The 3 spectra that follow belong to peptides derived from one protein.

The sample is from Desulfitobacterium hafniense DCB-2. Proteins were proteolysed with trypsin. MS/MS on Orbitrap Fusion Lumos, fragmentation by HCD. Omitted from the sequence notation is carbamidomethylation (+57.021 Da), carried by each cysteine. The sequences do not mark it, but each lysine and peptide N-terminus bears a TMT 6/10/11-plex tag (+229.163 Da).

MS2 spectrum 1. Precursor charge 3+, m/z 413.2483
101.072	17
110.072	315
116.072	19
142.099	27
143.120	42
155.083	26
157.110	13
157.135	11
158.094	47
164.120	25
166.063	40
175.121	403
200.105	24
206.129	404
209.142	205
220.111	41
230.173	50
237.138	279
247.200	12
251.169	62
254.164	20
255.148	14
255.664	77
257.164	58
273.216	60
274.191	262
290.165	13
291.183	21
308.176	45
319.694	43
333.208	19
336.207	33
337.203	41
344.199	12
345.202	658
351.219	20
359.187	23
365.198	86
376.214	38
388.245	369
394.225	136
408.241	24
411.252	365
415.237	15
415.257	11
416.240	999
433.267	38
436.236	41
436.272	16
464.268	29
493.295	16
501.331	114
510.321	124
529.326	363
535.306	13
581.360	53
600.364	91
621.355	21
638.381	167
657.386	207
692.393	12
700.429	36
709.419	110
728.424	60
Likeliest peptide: DAIAGAVHVR
Estimated probability: 0.99
Close rivals: none
Matched peaks: 175.121 = y1; 274.191 = y2; 411.252 = y3; 206.129 = y3^2+; 510.321 = y4; 255.664 = y4^2+; 581.360 = y5; 291.183 = y5^2+; 638.381 = y6; 319.694 = y6^2+; 709.419 = y7; 345.202 = b1; 416.240 = b2; 529.326 = b3; 600.364 = b4; 657.386 = b5; 728.424 = b6; 157.110 = y1-H2O; 158.094 = y1-NH3; 257.164 = y2-NH3; 394.225 = y3-NH3; 493.295 = y4-NH3; 621.355 = y6-NH3; 692.393 = y7-NH3; 388.245 = a2; 501.331 = a3; 700.429 = a6; 200.105 = internal-AGA; 209.142 = internal-VH-CO; 237.138 = internal-VH; 308.176 = internal-AVH; 336.207 = internal-VHV; 365.198 = internal-GAVH; 110.072 = imm(H); 230.173 = intact tag

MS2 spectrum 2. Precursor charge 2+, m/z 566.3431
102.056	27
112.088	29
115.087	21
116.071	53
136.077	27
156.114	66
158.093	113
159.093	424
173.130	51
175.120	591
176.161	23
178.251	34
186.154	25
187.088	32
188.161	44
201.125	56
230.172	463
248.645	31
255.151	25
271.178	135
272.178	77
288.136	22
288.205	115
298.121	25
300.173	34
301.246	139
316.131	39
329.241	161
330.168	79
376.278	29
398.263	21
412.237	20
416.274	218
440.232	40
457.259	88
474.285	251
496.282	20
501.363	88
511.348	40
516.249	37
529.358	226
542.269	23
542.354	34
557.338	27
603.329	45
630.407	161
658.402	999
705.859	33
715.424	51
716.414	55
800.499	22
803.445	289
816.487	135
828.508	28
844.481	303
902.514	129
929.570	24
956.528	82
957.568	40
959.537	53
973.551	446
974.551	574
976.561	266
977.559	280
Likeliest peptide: VSLEWLR
Estimated probability: 0.99
Close rivals: none
Matched peaks: 175.120 = y1; 288.205 = y2; 474.285 = y3; 603.329 = y4; 716.414 = y5; 803.445 = y6; 329.241 = b1; 416.274 = b2; 529.358 = b3; 658.402 = b4; 844.481 = b5; 957.568 = b6; 158.093 = y1-NH3; 271.178 = y2-NH3; 457.259 = y3-NH3; 398.263 = b2-H2O; 511.348 = b3-H2O; 301.246 = a1; 501.363 = a3; 630.407 = a4; 816.487 = a5; 929.570 = a6; 557.338 = precursor-H2O^2+; 173.130 = internal-SL-CO; 201.125 = internal-SL; 272.178 = internal-WL-CO; 288.136 = internal-EW-CO; 298.121 = internal-EW-H2O; 300.173 = internal-WL; 316.131 = internal-EW; 330.168 = internal-SLE; 516.249 = internal-SLEW; 102.056 = imm(E); 112.088 = imm(R-NH3); 159.093 = imm(W); 230.172 = intact tag

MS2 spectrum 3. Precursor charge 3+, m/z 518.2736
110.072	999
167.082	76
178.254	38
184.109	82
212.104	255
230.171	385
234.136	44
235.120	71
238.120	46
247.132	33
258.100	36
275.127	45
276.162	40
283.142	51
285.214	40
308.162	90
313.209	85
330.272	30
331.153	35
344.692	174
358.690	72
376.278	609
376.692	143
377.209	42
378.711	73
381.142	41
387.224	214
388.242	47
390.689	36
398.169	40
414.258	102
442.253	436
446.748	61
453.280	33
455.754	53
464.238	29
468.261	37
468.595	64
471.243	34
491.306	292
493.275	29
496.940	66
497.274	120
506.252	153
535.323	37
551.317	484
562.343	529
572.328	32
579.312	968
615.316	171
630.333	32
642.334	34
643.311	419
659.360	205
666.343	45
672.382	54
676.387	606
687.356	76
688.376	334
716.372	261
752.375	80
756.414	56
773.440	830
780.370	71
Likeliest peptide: M[Oxidation]EHHPNADK
Estimated probability: 0.99
Close rivals: none
Matched peaks: 376.278 = y1; 491.306 = y2; 562.343 = y3; 676.387 = y4; 773.440 = y5; 387.224 = y5^2+; 455.754 = y6^2+; 377.209 = b1; 506.252 = b2; 643.311 = b3; 780.370 = b4; 390.689 = b4^2+; 659.360 = y4-NH3; 756.414 = y5-NH3; 378.711 = y5-NH3^2+; 446.748 = y6-H2O^2+; 442.253 = b2-CH4SO; 579.312 = b3-CH4SO; 716.372 = b4-CH4SO; 615.316 = a3; 752.375 = a4; 496.940 = precursor-CH4SO^3+; 184.109 = internal-PN-CO; 212.104 = internal-PN; 235.120 = internal-HP; 247.132 = internal-HH-CO; 275.127 = internal-HH; 283.142 = internal-PNA; 398.169 = internal-PNAD; 110.072 = imm(H); 230.171 = intact tag; 497.274 = precursor-CH4SO^3+ 13C

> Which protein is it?
Phenylalanine--tRNA ligase beta subunit (pheT, B8G0L9).

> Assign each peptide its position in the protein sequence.
VSLEWLR (3-9), MEHHPNADK (53-61), DAIAGAVHVR (278-287).

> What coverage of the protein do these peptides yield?
Out of 801 residues, 26; that is 3%.